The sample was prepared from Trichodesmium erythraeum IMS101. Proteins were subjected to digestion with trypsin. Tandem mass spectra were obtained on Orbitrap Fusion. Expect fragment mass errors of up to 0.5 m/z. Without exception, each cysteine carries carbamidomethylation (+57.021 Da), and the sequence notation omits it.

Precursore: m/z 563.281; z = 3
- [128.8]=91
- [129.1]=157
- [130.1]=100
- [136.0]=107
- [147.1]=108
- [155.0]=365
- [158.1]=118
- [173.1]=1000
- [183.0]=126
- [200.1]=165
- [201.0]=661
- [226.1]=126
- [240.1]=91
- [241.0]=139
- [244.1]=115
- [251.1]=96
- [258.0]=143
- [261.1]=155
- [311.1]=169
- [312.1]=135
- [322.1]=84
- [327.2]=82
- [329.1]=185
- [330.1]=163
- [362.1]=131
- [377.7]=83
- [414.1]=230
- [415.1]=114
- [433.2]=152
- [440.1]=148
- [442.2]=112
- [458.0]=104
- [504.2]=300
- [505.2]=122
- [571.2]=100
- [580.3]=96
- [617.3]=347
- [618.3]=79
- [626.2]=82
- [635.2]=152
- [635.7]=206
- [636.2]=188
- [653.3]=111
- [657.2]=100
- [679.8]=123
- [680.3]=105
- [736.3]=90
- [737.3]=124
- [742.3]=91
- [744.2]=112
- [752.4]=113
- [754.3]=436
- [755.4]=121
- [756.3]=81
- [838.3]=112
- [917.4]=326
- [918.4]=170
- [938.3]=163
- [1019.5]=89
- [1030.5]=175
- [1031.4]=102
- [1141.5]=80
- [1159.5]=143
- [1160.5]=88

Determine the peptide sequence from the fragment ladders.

With a charge of 3+, the precursor at m/z 563.281 amounts to 1686.821 Da as a neutral molecule.

y series | from C-terminus | start H2O + H+ (19.018):
y1 147.1: +128.1 = K/Q
y2 261.1: +114.0 = N
y3 362.1: +101.0 = T
y4 433.2: +71.1 = A
y5 504.2: +71.0 = A
y6 617.3: +113.1 = L/I
y7 754.3: +137.0 = H
y8 917.4: +163.1 = Y
y9 1030.5: +113.1 = L/I
y10 1159.5: +129.0 = E
Step from the final y ion to the whole peptide (MH+): 528.3 = unidentified residues

These steps get as far as (528.3 Da)ELYHLAATN(K/Q), leaving the gaps open. I and L are not distinguished.

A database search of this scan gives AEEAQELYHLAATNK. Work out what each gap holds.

528.3: AEEAQ, 528.218 by calculation
Calculated mass 1686.821 Da; observed 1686.821 Da.

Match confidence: near certain, 99%
Matched peaks:
y1: 147.1
y2: 261.1
y3: 362.1
y4: 433.2
y5: 504.2
y6: 617.3
y7: 754.3
y7++: 377.7
y8: 917.4
y9: 1030.5
y10: 1159.5
y10++: 580.3
y12++: 679.8
y13++: 744.2
b2: 201.0
y2-NH3: 244.1
y10-H2O: 1141.5
b2-H2O: 183.0
a2: 173.1
immonium Y: 136.0
y5 M+1: 505.2
y6 M+1: 618.3
y7 M+1: 755.4
y8 M+1: 918.4
y9 M+1: 1031.4
y10 M+1: 1160.5